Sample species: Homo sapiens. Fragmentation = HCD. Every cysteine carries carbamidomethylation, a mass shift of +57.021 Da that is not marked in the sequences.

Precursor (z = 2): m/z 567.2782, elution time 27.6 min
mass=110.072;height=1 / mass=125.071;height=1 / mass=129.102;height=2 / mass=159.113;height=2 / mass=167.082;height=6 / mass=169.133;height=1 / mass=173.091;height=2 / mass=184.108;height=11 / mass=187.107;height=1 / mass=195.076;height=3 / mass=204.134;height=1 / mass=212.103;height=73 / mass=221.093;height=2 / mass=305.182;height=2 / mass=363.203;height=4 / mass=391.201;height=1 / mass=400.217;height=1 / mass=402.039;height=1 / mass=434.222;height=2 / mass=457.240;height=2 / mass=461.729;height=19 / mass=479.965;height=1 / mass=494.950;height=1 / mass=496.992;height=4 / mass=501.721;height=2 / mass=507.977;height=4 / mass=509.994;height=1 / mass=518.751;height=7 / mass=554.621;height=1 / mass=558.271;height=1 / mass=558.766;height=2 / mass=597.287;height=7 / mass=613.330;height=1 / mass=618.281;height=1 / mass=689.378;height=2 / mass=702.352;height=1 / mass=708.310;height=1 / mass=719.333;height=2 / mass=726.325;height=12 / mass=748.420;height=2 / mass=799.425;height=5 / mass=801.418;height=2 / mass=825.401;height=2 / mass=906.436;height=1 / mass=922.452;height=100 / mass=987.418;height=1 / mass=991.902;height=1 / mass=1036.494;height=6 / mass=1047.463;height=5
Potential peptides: {"PNPVEYETGK": "99%"}
Modifications: none
Molecular formula: C50H76N12O18
Theoretical neutral mass: 1132.5401 Da
Intensity explained: 80%
Precursor neutral mass: 1132.542 Da
Marked peaks:
mass=110.072;height=1 ? / mass=125.071;height=1 ? / mass=129.102;height=2 y1-H2O / mass=159.113;height=2 ? / mass=167.082;height=6 ? / mass=169.133;height=1 ? / mass=173.091;height=2 ? / mass=184.108;height=11 a2 / mass=187.107;height=1 y2-NH3 / mass=195.076;height=3 b2-NH3 / mass=204.134;height=1 y2 / mass=212.103;height=73 b2 / mass=221.093;height=2 ? / mass=305.182;height=2 y3 / mass=363.203;height=4 ? / mass=391.201;height=1 b4-NH3 / mass=400.217;height=1 ? / mass=402.039;height=1 ? / mass=434.222;height=2 y4 / mass=457.240;height=2 ? / mass=461.729;height=19 y8²⁺ / mass=479.965;height=1 ? / mass=494.950;height=1 ? / mass=496.992;height=4 ? / mass=501.721;height=2 ? / mass=507.977;height=4 ? / mass=509.994;height=1 ? / mass=518.751;height=7 y9²⁺ / mass=554.621;height=1 ? / mass=558.271;height=1 parent-H2O²⁺ / mass=558.766;height=2 parent-NH3²⁺ / mass=597.287;height=7 y5 / mass=613.330;height=1 ? / mass=618.281;height=1 internal PVEYE / mass=689.378;height=2 ? / mass=702.352;height=1 ? / mass=708.310;height=1 ? / mass=719.333;height=2 ? / mass=726.325;height=12 y6 / mass=748.420;height=2 ? / mass=799.425;height=5 ? / mass=801.418;height=2 ? / mass=825.401;height=2 y7 / mass=906.436;height=1 ? / mass=922.452;height=100 y8 / mass=987.418;height=1 ? / mass=991.902;height=1 ? / mass=1036.494;height=6 y9 / mass=1047.463;height=5 ?